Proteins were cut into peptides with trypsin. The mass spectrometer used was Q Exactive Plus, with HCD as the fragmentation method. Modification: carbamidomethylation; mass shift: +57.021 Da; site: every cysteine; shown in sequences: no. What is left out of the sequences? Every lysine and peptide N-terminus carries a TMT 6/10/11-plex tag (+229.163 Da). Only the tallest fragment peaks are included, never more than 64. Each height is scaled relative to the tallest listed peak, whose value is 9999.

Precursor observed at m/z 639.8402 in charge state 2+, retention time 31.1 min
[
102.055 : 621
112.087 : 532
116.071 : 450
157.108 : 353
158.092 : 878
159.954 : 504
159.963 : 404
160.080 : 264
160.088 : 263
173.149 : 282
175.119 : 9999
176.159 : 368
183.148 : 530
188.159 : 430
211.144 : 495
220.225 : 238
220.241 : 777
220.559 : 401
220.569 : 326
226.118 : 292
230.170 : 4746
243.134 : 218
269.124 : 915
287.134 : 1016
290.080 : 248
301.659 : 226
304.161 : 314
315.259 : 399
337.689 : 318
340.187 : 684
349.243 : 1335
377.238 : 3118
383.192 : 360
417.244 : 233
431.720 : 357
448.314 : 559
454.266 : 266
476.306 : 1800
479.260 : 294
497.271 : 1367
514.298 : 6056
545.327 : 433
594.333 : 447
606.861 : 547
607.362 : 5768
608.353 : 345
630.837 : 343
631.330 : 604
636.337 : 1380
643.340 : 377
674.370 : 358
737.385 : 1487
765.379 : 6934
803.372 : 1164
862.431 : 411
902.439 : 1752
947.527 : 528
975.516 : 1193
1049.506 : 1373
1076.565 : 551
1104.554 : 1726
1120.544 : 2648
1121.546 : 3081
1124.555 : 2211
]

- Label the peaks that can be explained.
  175.119 = y1 | 304.161 = y2 | 417.244 = y3 | 514.298 = y4 | 643.340 = y5 | 803.372 = y6 | 902.439 = y7 | 377.238 = b1 | 476.306 = b2 | 636.337 = b3 | 765.379 = b4 | 862.431 = b5 | 975.516 = b6 | 1104.554 = b7 | 157.108 = y1-H2O | 158.092 = y1-NH3 | 287.134 = y2-NH3 | 497.271 = y4-NH3 | 349.243 = a1 | 448.314 = a2 | 737.385 = a4 | 947.527 = a6 | 1076.565 = a7 | 630.837 = precursor-H2O++ | 631.330 = precursor-NH3++ | 183.148 = internal PL-CO | 211.144 = internal PL | 243.134 = internal LE | 290.080 = internal CE | 340.187 = internal EPL | 102.055 = immonium E | 112.087 = immonium R-NH3 | 230.170 = intact tag

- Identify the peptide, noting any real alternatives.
  1. FVCEPLER [firm]

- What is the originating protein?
  DNA-directed RNA polymerase subunit alpha (rpoA, A0A6P1ZEJ3), residues 37 to 44.

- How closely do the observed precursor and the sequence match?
  The m/z should be 639.8393 in theory, so the error is +1.4 ppm.

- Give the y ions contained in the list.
  y1, y2, y3, y4, y5, y6 and y7.

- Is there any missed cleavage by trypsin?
  There are none.